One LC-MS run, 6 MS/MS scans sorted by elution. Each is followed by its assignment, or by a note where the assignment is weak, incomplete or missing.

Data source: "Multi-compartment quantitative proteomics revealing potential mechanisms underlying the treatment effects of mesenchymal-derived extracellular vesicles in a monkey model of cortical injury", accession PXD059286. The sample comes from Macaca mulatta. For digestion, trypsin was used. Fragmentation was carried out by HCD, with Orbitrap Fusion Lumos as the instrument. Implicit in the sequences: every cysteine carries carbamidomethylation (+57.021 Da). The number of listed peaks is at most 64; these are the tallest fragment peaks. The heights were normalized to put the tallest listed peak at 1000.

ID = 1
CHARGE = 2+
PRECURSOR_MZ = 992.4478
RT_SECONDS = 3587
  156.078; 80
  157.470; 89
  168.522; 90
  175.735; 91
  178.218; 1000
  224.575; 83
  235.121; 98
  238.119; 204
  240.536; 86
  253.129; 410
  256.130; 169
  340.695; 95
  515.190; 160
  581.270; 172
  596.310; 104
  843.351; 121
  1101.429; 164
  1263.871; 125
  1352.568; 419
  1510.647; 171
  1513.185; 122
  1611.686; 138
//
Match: ATTVTGTPCQEWAAQEPH
Certainty: 0.90
Theoretical neutral mass: 1982.8792 Da
Intensity explained: 43%
Protein: Plasminogen (PLG, P12545)
Fragment ions:
156.078: y1
253.129: y2
581.270: y5
1352.568: y11
1510.647: y13
1611.686: y14
235.121: y2-H2O
256.130: b3-H2O
515.190: int PCQE

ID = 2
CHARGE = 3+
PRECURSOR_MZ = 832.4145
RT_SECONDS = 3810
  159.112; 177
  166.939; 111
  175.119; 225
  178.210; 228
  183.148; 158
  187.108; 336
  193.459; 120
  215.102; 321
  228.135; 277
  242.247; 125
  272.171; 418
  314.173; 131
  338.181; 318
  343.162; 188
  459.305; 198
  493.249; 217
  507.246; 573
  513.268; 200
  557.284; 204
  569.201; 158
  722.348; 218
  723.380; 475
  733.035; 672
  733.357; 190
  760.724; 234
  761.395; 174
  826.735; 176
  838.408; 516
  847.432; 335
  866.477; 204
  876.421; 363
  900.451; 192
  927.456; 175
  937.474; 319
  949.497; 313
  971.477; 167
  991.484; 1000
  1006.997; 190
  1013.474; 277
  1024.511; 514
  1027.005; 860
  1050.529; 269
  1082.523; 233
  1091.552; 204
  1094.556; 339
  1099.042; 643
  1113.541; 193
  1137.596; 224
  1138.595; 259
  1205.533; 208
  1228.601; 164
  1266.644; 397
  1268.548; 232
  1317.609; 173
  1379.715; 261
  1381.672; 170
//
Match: VDVQAGACEGKLELSVDGAKEYR at M+1
Certainty: 0.99
Theoretical neutral mass: 2493.2170 Da
Intensity explained: 48%
Fragment ions:
175.119: y1
338.181: y2
723.380: y6
838.408: y7
937.474: y8
1024.511: y9
1137.596: y10
1266.644: y11
1379.715: y12
847.432: y15(2+)
927.456: y16(2+)
991.484: y18(2+)
1027.005: y19(2+)
215.102: b2
314.173: b3
513.268: b5
1228.601: b12
1082.523: y20-NH3(2+)
187.108: a2
228.135: int VQ
343.162: int DVQ
1138.595: y10 M+1

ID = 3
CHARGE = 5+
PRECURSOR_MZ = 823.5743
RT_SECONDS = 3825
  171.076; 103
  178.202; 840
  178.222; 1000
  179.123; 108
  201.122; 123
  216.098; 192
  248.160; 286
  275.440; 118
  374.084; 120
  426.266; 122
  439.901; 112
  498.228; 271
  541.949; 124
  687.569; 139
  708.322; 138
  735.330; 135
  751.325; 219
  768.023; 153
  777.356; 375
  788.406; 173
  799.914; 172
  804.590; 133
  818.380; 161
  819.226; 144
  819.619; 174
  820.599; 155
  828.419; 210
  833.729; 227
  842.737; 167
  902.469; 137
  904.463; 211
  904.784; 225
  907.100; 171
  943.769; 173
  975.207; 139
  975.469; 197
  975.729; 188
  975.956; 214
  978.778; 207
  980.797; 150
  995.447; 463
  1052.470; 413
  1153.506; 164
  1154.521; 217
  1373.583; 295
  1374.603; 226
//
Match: TNPCLHGGRCLEVEGHRLCHCPVGYTGPFCDLDTK at M+1
Certainty: 0.60
Next best: something else (0.40)
Fragment ions:
248.160: y2
751.325: y6
995.447: y8
498.228: y8(2+)
1052.470: y9
216.098: b2
1153.506: b10
975.469: b9-H2O

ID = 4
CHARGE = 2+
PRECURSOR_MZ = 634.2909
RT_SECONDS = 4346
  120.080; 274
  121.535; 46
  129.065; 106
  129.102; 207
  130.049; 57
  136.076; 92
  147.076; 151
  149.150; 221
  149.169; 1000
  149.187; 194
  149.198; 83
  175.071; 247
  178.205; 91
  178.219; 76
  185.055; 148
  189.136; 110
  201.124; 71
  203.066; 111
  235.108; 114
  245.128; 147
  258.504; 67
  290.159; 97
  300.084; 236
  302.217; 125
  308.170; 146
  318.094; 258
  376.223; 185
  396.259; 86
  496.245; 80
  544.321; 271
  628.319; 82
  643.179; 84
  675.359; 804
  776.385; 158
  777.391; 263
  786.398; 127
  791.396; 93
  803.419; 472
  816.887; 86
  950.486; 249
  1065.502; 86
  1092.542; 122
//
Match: DSDFQMNQLR[Methyl]
Certainty: 0.90
Theoretical neutral mass: 1266.5663 Da
Intensity explained: 46%
Fragment ions:
189.136: y1
302.217: y2
544.321: y4
675.359: y5
803.419: y6
950.486: y7
1065.502: y8
203.066: b2
318.094: b3
786.398: y6-NH3
185.055: b2-H2O
300.084: b3-H2O
175.071: a2
120.080: imm. F

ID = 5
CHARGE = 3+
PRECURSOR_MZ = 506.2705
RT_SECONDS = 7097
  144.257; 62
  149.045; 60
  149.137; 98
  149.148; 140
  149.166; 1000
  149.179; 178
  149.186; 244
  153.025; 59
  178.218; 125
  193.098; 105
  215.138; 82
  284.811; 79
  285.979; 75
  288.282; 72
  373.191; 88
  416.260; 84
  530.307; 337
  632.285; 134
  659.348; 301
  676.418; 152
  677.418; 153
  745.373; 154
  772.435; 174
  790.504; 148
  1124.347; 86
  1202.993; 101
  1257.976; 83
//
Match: VCPFAGILENGAVR[Methyl]
Certainty: 0.35
Next best: something else (0.65)
Fragment ions:
416.260: y4
530.307: y5
659.348: y6
772.435: y7
632.285: b6
745.373: b7
373.191: int PFAG

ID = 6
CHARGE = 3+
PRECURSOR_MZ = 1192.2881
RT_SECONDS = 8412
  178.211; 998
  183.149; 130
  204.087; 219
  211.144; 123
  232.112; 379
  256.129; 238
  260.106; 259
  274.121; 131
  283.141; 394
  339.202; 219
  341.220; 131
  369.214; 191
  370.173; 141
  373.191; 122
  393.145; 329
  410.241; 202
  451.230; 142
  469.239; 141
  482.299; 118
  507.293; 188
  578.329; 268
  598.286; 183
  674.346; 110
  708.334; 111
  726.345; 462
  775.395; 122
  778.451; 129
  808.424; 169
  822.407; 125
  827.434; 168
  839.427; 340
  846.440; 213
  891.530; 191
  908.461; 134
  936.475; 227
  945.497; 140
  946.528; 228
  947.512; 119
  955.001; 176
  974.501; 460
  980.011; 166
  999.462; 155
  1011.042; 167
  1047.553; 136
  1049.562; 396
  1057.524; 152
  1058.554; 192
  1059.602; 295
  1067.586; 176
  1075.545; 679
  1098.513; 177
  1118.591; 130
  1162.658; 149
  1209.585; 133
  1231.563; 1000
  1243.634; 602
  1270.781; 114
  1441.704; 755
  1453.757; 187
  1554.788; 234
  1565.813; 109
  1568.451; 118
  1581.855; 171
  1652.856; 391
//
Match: IKEATMTAQTPAPIQAPSAILPLPGQSVEQLCVD
Certainty: 0.90
Theoretical neutral mass: 3573.8423 Da
Intensity explained: 54%
Fragment ions:
393.145: y3
1231.563: y11
1441.704: y13
1554.788: y14
674.346: b6
775.395: b7
846.440: b8
974.501: b9
1075.545: b10
1243.634: b12
1453.757: b14
1581.855: b15
1652.856: b16
1011.042: b20(2+)
1067.586: b21(2+)
1057.524: b10-H2O
945.497: b19-H2O(2+)
1047.553: a10
256.129: int APS
283.141: int PGQ
339.202: int PIQ
369.214: int PSAI
370.173: int PGQS
373.191: int LCV
410.241: int APIQ
469.239: int PGQSV
482.299: int PSAIL
507.293: int PAPIQ
578.329: int PAPIQA
598.286: int PGQSVE